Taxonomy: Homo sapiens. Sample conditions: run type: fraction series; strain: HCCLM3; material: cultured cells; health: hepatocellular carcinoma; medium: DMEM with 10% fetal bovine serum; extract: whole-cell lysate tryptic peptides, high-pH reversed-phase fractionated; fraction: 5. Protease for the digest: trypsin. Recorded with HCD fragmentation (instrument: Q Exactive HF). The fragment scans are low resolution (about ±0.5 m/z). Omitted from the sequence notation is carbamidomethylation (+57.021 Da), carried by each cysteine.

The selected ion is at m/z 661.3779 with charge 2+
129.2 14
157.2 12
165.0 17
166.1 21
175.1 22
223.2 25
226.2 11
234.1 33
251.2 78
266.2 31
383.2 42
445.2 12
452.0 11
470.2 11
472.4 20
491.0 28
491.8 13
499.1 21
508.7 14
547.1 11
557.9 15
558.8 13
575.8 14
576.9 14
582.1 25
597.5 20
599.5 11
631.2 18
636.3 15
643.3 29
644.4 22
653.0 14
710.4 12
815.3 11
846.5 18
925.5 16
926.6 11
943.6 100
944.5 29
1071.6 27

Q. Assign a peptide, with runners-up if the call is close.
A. LHKPPLHHQSK
Certainty: almost certain, 99%

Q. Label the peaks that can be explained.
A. y2 +SK 234.1, y4 +HQ 499.1, y5 +H 636.3, y7 +PL 846.5, y8 +P 943.6, y8++ 472.4, y9 +K 1071.6, b2 +LH 251.2, y8-H2O 925.5, a2 223.2, y8-H2O M+1 926.6, y8 M+1 944.5

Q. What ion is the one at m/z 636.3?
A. At m/z 636.3: y5, corresponding to the last 5 residues (HHQSK), charge 1+.

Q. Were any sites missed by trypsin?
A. No.

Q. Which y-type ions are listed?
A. y2, y4, y5, y7, y8 and y9.